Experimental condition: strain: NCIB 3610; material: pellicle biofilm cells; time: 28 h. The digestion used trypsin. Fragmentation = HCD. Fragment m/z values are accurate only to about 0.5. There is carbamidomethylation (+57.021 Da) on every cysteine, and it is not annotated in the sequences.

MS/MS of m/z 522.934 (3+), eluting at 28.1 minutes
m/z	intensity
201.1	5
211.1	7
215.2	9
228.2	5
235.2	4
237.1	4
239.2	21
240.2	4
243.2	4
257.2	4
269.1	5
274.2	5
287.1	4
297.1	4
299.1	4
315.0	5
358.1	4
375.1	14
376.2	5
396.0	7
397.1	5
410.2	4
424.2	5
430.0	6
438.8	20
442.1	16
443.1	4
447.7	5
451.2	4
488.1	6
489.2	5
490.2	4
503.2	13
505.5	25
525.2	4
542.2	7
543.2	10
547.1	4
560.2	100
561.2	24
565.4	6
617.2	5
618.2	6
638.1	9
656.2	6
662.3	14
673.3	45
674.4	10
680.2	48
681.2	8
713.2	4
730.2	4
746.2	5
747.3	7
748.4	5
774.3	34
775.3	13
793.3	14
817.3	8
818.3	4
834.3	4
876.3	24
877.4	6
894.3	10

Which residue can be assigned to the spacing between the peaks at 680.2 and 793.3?
The spacing comes out at 113.1. That corresponds to leucine or isoleucine (L/I), residue mass 113.1.

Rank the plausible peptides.
HTPDGGDITIGQTVR (confidence 0.99)

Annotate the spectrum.
y5 at 560.2, b7 at 680.2, y6 at 673.3, y7 at 774.3, y5 iso1 at 561.2, b9-H2O at 876.3, b2 at 239.2, b9-H2O++ at 438.8, b8 at 793.3, y3 at 375.1, b7-H2O at 662.3, y4 at 503.2, y5-NH3 at 543.2, y6 iso1 at 674.4, b9 at 894.3, b7 iso1 at 681.2, a2 at 211.1, b9-H2O iso1 at 877.4, b9++ at 447.7, y2 at 274.2, b4 at 451.2

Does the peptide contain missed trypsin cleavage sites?
No missed cleavages.